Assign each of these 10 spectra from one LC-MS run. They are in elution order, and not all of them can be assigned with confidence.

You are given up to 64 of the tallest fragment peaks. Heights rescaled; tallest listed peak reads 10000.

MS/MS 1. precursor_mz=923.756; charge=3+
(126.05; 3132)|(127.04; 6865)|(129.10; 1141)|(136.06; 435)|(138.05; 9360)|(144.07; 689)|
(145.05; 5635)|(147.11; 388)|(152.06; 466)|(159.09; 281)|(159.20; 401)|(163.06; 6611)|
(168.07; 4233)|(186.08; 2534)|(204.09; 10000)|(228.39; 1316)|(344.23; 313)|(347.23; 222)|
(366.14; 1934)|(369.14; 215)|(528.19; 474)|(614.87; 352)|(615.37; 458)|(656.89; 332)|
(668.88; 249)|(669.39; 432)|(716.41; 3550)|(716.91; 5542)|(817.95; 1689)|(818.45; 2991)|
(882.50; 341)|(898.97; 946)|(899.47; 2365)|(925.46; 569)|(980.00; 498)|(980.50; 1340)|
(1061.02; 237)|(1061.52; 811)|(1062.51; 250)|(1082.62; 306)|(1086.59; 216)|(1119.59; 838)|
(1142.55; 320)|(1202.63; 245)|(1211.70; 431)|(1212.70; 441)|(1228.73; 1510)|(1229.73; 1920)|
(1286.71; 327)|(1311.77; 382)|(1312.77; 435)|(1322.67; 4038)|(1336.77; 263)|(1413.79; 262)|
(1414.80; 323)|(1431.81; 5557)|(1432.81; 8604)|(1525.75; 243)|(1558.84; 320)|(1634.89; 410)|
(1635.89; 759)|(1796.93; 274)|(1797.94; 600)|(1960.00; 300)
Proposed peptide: LGAEGKLN(+1540.53)VTVK (0.90)
Backbone bonds with an ion: 3 of 11; Observed mass: 2768.246 Da
Peaks accounted for: 204.09 [oxonium HexNAc], 138.05 [oxonium HexNAc fragment], 1432.81 [Y1 M+1], 1431.81 [Y1], 716.91 [Y1(2+) M+1], 168.07 [oxonium HexNAc-2H2O], 716.41 [Y1(2+)], 818.45 [Y2(2+) M+1], 186.08 [oxonium HexNAc-H2O], 366.14 [oxonium HexHexNAc], 1229.73 [Y0 M+1], 817.95 [Y2(2+)], 1228.73 [Y0], 129.10 [y1-H2O], 898.97 [Y3(2+)], 1635.89 [Y2 M+1], 144.07 [oxonium HexNAc fragment], 980.00 [Y4(2+)], 528.19 [oxonium Hex2HexNAc], 615.37 [Y0(2+) M+1], 669.39 [b7], 1634.89 [Y2], 147.11 [y1], 614.87 [Y0(2+)], 882.50 [b9], 1082.62 [b11], 1796.93 [Y3], 1061.02 [Y5(2+)], 347.23 [y3]

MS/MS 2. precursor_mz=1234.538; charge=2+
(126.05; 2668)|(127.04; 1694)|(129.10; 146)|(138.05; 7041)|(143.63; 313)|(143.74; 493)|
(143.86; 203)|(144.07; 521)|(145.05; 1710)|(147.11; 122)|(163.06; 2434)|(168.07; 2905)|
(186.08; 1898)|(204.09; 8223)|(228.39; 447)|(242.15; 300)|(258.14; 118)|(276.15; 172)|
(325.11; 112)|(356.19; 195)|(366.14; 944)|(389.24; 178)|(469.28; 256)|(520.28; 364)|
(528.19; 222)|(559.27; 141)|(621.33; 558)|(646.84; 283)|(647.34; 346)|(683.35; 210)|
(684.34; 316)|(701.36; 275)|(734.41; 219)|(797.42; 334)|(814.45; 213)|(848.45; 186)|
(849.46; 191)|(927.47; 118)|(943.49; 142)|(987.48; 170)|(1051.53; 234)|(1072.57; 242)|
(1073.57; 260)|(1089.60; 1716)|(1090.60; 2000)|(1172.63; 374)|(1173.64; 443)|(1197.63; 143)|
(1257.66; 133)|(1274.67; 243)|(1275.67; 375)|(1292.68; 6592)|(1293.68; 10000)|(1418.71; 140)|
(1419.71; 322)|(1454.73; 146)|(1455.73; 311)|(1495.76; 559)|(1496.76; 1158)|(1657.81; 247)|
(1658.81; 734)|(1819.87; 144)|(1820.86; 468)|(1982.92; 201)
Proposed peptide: IQN(+1378.48)LTMIEK (0.90)
Backbone bonds with an ion: 7 of 8; Observed mass: 2467.061 Da
Peaks accounted for: 1293.68 [Y1 M+1], 204.09 [oxonium HexNAc], 138.05 [oxonium HexNAc fragment], 1292.68 [Y1], 168.07 [oxonium HexNAc-2H2O], 1090.60 [Y0 M+1], 186.08 [oxonium HexNAc-H2O], 1089.60 [Y0], 366.14 [oxonium HexHexNAc], 1495.76 [Y2], 621.33 [y5], 144.07 [oxonium HexNAc fragment], 520.28 [y4], 647.34 [Y1(2+) M+1], 797.42 [b7-NH3], 684.34 [b6-NH3], 242.15 [b2], 646.84 [Y1(2+)], 701.36 [b6], 469.28 [b4], 1657.81 [Y3], 528.19 [oxonium Hex2HexNAc], 734.41 [y6], 814.45 [b7], 683.35 [b6-H2O], 356.19 [b3], 849.46 [y7 M+1], 848.45 [y7], 389.24 [y3], 276.15 [y2], 129.10 [y1-H2O], 1819.87 [Y4], 943.49 [b8], 147.11 [y1], 258.14 [y2-H2O]

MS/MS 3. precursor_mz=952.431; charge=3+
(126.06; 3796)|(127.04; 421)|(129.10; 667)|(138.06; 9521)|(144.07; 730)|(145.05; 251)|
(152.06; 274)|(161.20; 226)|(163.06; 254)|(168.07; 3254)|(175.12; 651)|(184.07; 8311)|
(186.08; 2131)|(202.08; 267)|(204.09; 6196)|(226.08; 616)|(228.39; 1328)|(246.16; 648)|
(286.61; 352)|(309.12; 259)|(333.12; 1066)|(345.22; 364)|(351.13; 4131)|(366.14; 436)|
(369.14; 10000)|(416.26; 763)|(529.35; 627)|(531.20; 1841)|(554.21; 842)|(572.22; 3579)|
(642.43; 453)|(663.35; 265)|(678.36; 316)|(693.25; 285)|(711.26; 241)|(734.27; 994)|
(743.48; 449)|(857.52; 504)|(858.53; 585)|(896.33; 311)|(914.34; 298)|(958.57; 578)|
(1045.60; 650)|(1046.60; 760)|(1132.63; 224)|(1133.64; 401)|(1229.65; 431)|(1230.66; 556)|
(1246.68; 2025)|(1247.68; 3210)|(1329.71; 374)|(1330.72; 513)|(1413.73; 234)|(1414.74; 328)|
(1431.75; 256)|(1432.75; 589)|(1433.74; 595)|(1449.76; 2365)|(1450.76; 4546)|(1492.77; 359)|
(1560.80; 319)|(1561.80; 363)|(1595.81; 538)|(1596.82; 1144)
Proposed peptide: N(+1606.59)SSTNTLLAVAR selected as M+2 (0.90)
Backbone bonds with an ion: 11 of 11; Observed mass: 2854.271 Da (M+2 peak)
Peaks accounted for: 138.06 [oxonium HexNAc fragment], 184.07 [b2-H2O], 204.09 [oxonium HexNAc], 1450.76 [Y1 M+1], 168.07 [oxonium HexNAc-2H2O], 1247.68 [Y0 M+1], 1449.76 [Y1], 186.08 [oxonium HexNAc-H2O], 1246.68 [Y0], 1596.82 [Y1+Fuc M+1], 416.26 [y4], 1046.60 [y10 M+1], 144.07 [oxonium HexNAc fragment], 175.12 [y1], 1045.60 [y10], 246.16 [y2], 529.35 [y5], 858.53 [y8 M+1], 958.57 [y9], 1595.81 [Y1+Fuc], 857.52 [y8], 642.43 [y6], 743.48 [y7], 366.14 [oxonium HexHexNAc], 1133.64 [y11 M+1], 345.22 [y3], 202.08 [b2], 1132.63 [y11]

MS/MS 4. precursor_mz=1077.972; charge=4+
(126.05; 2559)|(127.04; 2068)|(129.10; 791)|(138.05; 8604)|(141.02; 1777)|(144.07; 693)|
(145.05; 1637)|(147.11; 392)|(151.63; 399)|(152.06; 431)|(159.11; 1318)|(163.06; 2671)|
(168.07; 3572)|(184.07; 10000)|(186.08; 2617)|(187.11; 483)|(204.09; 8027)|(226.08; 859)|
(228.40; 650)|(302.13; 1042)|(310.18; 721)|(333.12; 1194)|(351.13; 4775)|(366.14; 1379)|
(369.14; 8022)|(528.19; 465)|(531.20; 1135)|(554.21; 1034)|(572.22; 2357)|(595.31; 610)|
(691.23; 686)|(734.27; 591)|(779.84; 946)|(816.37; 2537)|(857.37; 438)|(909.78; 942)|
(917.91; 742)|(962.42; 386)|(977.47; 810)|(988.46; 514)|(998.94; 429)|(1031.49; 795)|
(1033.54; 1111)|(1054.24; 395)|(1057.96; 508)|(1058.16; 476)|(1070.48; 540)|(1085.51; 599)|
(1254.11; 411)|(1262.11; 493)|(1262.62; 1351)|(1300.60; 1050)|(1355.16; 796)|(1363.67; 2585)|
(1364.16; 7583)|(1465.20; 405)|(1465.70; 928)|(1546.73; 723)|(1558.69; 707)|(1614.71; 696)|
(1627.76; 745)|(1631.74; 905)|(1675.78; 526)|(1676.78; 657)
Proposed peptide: SVDITNGVKHPN(+1784.63)SSVTYEGVEYK selected as M+1 (0.90)
Backbone bonds with an ion: 6 of 22; Observed mass: 4307.859 Da (M+1 peak)
Peaks accounted for: 138.05 [oxonium HexNAc fragment], 204.09 [oxonium HexNAc], 1364.16 [Y1(2+) M+1], 168.07 [oxonium HexNAc-2H2O], 186.08 [oxonium HexNAc-H2O], 1363.67 [Y1(2+)], 366.14 [oxonium HexHexNAc], 1262.62 [Y0(2+) M+1], 159.11 [a2], 1033.54 [b10-H2O], 302.13 [b3], 1465.70 [Y2(2+) M+1], 129.10 [y1-H2O], 310.18 [y2], 144.07 [oxonium HexNAc fragment], 595.31 [y5], 988.46 [y8], 1262.11 [Y0(2+)], 187.11 [b2], 528.19 [oxonium Hex2HexNAc], 1465.20 [Y2(2+)], 147.11 [y1]

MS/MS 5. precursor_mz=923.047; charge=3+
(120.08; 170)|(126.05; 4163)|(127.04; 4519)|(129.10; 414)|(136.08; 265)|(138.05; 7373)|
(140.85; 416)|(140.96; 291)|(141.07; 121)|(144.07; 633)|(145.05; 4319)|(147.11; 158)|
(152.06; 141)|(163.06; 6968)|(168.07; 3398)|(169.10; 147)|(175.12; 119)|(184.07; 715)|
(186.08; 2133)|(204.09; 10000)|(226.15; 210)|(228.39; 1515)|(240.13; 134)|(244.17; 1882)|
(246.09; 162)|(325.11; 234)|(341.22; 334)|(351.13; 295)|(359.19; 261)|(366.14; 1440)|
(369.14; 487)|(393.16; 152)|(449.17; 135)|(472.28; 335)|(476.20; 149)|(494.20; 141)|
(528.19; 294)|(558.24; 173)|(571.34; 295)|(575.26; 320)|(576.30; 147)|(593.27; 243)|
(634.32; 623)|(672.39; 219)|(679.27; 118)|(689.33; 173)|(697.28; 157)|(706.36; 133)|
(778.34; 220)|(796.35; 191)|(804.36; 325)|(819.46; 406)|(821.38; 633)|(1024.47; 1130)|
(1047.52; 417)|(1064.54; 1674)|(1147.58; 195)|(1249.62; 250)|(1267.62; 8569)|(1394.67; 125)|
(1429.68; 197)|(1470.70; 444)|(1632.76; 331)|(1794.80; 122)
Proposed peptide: MN(+1702.58)FTVLDPK (0.90)
Backbone bonds with an ion: 7 of 8; Observed mass: 2766.119 Da
Peaks accounted for: 204.09 [oxonium HexNAc], 1267.62 [Y1], 138.05 [oxonium HexNAc fragment], 168.07 [oxonium HexNAc-2H2O], 186.08 [oxonium HexNAc-H2O], 244.17 [y2], 1064.54 [Y0], 366.14 [oxonium HexHexNAc], 144.07 [oxonium HexNAc fragment], 821.38 [b7], 634.32 [Y1(2+)], 1470.70 [Y2], 129.10 [y1-H2O], 819.46 [y7], 472.28 [y4], 1632.76 [Y3], 804.36 [b7-NH3], 575.26 [b5-H2O], 571.34 [y5], 528.19 [oxonium Hex2HexNAc], 359.19 [y3], 593.27 [b5], 672.39 [y6], 226.15 [y2-H2O], 689.33 [b6-NH3], 120.08 [immonium F], 246.09 [b2], 147.11 [y1], 393.16 [b3], 476.20 [b4-H2O], 494.20 [b4], 706.36 [b6], 1794.80 [Y4]

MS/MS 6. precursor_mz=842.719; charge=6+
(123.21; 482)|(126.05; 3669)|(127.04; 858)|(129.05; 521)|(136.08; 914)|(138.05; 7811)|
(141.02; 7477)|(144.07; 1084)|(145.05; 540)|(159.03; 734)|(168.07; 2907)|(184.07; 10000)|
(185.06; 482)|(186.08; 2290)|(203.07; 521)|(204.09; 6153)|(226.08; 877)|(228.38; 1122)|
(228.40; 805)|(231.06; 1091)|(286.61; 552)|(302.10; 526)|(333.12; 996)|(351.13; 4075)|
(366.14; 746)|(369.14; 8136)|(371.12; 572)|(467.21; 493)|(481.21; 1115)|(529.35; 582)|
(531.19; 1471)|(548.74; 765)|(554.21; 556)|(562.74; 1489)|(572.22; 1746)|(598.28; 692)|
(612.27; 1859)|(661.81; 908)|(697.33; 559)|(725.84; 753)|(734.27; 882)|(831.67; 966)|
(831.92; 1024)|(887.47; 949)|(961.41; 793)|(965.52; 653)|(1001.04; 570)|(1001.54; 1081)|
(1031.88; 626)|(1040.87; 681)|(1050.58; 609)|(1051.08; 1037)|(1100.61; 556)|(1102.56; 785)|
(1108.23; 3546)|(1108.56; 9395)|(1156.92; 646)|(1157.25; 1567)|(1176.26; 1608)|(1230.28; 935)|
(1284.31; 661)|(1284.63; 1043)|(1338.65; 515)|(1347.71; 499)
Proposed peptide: DDASIQHGHYVVAGVPARN(+1930.69)SSTNTLLAVAR selected as M+1 (0.90)
Backbone bonds with an ion: 9 of 29; Observed mass: 5050.270 Da (M+1 peak)
Peaks accounted for: 1108.56 [Y1(3+) M+1], 138.05 [oxonium HexNAc fragment], 204.09 [oxonium HexNAc], 1108.23 [Y1(3+)], 168.07 [oxonium HexNAc-2H2O], 186.08 [oxonium HexNAc-H2O], 612.27 [b11(2+)], 1157.25 [Y1+Fuc(3+) M+1], 562.74 [b10(2+)], 481.21 [b9(2+)], 231.06 [b2], 144.07 [oxonium HexNAc fragment], 136.08 [immonium Y], 661.81 [b12(2+)], 961.41 [b9], 725.84 [b14(2+)], 366.14 [oxonium HexHexNAc], 1156.92 [Y1+Fuc(3+)], 529.35 [y5], 371.12 [b4-H2O], 697.33 [b13(2+)], 302.10 [b3], 203.07 [a2]

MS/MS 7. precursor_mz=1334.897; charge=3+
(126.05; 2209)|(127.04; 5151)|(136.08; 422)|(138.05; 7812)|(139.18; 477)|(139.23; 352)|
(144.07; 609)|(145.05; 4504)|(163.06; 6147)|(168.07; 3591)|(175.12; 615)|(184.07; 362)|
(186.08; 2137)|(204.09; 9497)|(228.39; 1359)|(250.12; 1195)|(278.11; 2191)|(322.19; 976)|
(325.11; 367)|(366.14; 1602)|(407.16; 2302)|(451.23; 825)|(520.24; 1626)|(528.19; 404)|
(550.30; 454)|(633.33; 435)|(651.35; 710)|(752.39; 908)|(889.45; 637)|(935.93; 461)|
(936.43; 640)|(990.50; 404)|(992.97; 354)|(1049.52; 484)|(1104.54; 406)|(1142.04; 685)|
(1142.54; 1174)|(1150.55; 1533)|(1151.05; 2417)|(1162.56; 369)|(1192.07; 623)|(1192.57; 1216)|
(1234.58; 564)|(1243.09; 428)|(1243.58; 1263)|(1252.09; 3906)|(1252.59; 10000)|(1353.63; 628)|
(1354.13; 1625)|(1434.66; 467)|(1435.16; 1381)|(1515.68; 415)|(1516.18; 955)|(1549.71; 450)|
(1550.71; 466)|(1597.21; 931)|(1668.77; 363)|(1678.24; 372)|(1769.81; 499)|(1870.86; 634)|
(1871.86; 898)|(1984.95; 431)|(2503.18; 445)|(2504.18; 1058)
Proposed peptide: NYELITGYQN(+1702.58)NTHTTVEFR (0.90)
Backbone bonds with an ion: 13 of 18; Observed mass: 4001.669 Da
Peaks accounted for: 1252.59 [Y1(2+) M+1], 204.09 [oxonium HexNAc], 138.05 [oxonium HexNAc fragment], 1252.09 [Y1(2+)], 168.07 [oxonium HexNAc-2H2O], 1151.05 [Y0(2+) M+1], 407.16 [b3], 278.11 [b2], 186.08 [oxonium HexNAc-H2O], 520.24 [b4], 1354.13 [Y2(2+) M+1], 366.14 [oxonium HexHexNAc], 1150.55 [Y0(2+)], 1435.16 [Y3(2+) M+1], 250.12 [a2], 2504.18 [Y1 M+1], 322.19 [y2], 1516.18 [Y4(2+) M+1], 752.39 [y6], 451.23 [y3], 651.35 [y5], 889.45 [y7], 1353.63 [Y2(2+)], 175.12 [y1], 144.07 [oxonium HexNAc fragment], 1434.66 [Y3(2+)], 1550.71 [y13-NH3 M+1], 550.30 [y4], 1549.71 [y13-NH3], 2503.18 [Y1], 633.33 [b5], 136.08 [immonium Y], 1515.68 [Y4(2+)], 1104.54 [y9], 528.19 [oxonium Hex2HexNAc], 990.50 [y8]

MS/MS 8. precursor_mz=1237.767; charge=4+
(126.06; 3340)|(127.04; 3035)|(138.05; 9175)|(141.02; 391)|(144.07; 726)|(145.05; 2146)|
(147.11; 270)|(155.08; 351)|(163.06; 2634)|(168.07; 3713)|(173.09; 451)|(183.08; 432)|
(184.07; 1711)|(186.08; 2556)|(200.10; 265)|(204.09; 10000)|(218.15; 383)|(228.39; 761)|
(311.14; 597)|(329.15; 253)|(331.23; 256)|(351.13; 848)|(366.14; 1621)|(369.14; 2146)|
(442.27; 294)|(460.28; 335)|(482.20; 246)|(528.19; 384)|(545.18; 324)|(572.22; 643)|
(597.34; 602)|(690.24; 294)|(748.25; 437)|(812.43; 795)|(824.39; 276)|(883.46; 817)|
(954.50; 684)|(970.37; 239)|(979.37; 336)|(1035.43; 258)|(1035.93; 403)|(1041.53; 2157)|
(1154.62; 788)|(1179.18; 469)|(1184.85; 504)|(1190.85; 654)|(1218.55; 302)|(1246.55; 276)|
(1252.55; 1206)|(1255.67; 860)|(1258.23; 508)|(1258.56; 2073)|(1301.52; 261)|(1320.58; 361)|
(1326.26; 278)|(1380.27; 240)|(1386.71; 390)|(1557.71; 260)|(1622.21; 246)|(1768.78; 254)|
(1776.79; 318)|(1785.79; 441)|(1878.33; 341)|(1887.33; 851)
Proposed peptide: no reliable match
Observed mass: 4947.039 Da

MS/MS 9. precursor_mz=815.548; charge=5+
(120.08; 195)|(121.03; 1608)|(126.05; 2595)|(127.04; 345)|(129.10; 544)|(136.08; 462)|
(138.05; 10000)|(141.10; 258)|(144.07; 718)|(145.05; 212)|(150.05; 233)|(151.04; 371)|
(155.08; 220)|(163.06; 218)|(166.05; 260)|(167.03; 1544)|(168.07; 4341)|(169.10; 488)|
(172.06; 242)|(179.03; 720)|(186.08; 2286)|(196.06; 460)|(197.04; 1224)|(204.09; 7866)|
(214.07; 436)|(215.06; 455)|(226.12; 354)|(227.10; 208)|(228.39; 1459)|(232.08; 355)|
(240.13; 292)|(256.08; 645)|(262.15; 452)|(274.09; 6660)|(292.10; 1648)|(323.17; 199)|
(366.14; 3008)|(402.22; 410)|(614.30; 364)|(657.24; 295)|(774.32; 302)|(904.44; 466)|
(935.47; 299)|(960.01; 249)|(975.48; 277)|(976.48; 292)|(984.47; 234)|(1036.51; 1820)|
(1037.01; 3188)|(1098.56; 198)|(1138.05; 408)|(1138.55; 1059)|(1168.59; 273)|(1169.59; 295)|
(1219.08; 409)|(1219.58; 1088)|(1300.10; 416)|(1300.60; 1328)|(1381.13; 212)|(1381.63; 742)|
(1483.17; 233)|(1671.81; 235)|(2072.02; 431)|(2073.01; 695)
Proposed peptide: KLC(+57.02)PDC(+57.02)PLLAPLNDSR plus an N-glycan near 2205 Da; its composition is open (0.90)
Observed mass: 4072.704 Da
Peaks accounted for: 138.05 [oxonium HexNAc fragment], 204.09 [oxonium HexNAc], 274.09 [oxonium NeuAc-H2O], 168.07 [oxonium HexNAc-2H2O], 1037.01 [Y1(2+) M+1], 366.14 [oxonium HexHexNAc], 186.08 [oxonium HexNAc-H2O], 1036.51 [Y1(2+)], 292.10 [oxonium NeuAc], 1219.58 [Y3(2+) M+1], 1138.55 [Y2(2+) M+1], 144.07 [oxonium HexNAc fragment], 2073.01 [Y1 M+1], 169.10 [AP internal], 262.15 [y2], 2072.02 [Y1], 1300.10 [Y4(2+)], 402.22 [b3], 1219.08 [Y3(2+)], 1138.05 [Y2(2+)], 614.30 [b5], 774.32 [b6], 1169.59 [b10 M+1], 657.24 [oxonium HexHexNAcNeuAc], 1168.59 [b10], 141.10 [AP-CO internal], 984.47 [b8], 1381.13 [Y5(2+)]

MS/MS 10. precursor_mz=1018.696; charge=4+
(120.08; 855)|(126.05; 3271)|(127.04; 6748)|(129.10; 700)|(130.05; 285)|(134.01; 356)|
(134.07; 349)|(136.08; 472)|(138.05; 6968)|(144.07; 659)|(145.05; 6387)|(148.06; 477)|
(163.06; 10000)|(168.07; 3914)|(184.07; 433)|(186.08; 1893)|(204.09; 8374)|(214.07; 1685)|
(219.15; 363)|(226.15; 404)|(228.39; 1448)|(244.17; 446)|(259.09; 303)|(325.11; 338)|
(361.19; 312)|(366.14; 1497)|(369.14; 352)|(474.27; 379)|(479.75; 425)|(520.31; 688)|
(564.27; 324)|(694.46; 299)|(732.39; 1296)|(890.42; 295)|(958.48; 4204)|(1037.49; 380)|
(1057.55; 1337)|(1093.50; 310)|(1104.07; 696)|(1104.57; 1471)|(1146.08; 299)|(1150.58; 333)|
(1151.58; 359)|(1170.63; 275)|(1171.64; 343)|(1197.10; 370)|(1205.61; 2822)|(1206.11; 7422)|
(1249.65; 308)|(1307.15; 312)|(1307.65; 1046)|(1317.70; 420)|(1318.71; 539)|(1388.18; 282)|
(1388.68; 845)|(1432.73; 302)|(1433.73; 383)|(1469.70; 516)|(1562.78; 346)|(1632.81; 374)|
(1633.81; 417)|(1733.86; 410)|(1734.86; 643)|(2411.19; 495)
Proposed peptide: FVN(+1864.63)ITAEDFIVPEPDGTSKK (0.90)
Backbone bonds with an ion: 10 of 19; Observed mass: 4070.755 Da
Peaks accounted for: 204.09 [oxonium HexNAc], 1206.11 [Y1(2+) M+1], 138.05 [oxonium HexNAc fragment], 958.48 [y9], 168.07 [oxonium HexNAc-2H2O], 1205.61 [Y1(2+)], 186.08 [oxonium HexNAc-H2O], 366.14 [oxonium HexHexNAc], 1104.57 [Y0(2+) M+1], 1057.55 [y10], 732.39 [y7], 120.08 [immonium F], 1388.68 [Y3(2+) M+1], 129.10 [y1-H2O], 1104.07 [Y0(2+)], 520.31 [y5], 144.07 [oxonium HexNAc fragment], 1734.86 [y16 M+1], 1318.71 [y12 M+1], 479.75 [y9(2+)], 1317.70 [y12], 1633.81 [y15 M+1], 1733.86 [y16], 1433.73 [y13 M+1], 1037.49 [b9], 474.27 [b4], 1632.81 [y15], 219.15 [a2], 1151.58 [b10 M+1], 1171.64 [y11 M+1], 1150.58 [b10], 1307.15 [Y2(2+)], 361.19 [b3], 1249.65 [b11], 1432.73 [y13], 890.42 [b8], 1388.18 [Y3(2+)], 1170.63 [y11]

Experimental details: The study covers Spodoptera frugiperda and Trichoplusia ni. Sf9 cells grown 4 days in plain IPL-41 medium, lysed in urea, reduced, alkylated and trypsin-digested; C18-SPE cleanup, then IP-HILIC (TSK-Amide 80) glycopeptide fractionation; data-dependent nanoLC-ESI-MS/MS on an Orbitrap Exploris 480. The sample: strain: Sf9; material: whole cell lysate; medium: IPL-41 medium without additives; time: 4 days; extract: tryptic glycopeptides, IP-HILIC enriched; fraction: IP-HILIC fraction 35. The protease here was trypsin. Note that the instrument was Orbitrap Exploris 480.